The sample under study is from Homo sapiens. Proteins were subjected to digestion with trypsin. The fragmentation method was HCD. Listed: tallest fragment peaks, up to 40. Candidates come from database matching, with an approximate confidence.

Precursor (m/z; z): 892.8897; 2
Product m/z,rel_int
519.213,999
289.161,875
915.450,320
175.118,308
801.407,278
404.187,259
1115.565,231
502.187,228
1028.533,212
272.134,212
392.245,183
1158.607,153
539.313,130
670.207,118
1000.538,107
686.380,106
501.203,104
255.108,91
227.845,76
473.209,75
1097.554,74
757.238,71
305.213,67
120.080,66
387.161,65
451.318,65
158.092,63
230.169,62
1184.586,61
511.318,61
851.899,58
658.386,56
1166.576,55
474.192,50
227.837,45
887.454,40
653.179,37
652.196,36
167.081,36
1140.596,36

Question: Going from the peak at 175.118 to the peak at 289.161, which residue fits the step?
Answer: The separation is 114.043, consistent with asparagine (N) at residue mass 114.043.

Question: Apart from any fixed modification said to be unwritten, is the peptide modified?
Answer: Yes. Modification list: a TMTpro tag on the N-terminus and trioxidation on C8.

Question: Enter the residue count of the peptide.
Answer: It has 12 residues.

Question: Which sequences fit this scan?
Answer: [TMTpro]-SFFDNISC[Trioxidation]DDNR (90%)

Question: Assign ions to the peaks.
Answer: 175.118 (y1+); 289.161 (y2+); 404.187 (y3+); 519.213 (y4+); 670.207 (y5+); 757.238 (y6+); 392.245 (b1+); 539.313 (b2+); 686.380 (b3+); 801.407 (b4+); 915.450 (b5+); 1028.533 (b6+); 1115.565 (b7+); 158.092 (y1-NH3+); 272.134 (y2-NH3+); 387.161 (y3-NH3+); 501.203 (y4-H2O+); 502.187 (y4-NH3+); 652.196 (y5-H2O+); 653.179 (y5-NH3+); 1097.554 (b7-H2O+); 511.318 (a2+); 658.386 (a3+); 887.454 (a5+); 1000.538 (a6+); 120.080 (F immonium); 305.213 (tag ion)

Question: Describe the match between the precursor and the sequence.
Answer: Calculation gives m/z 892.8895, hence an error of +0.3 ppm.

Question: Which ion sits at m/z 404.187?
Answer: Ion: y3+. m/z: 404.187. Corresponds to the last 3 residues (DNR), charge 1+.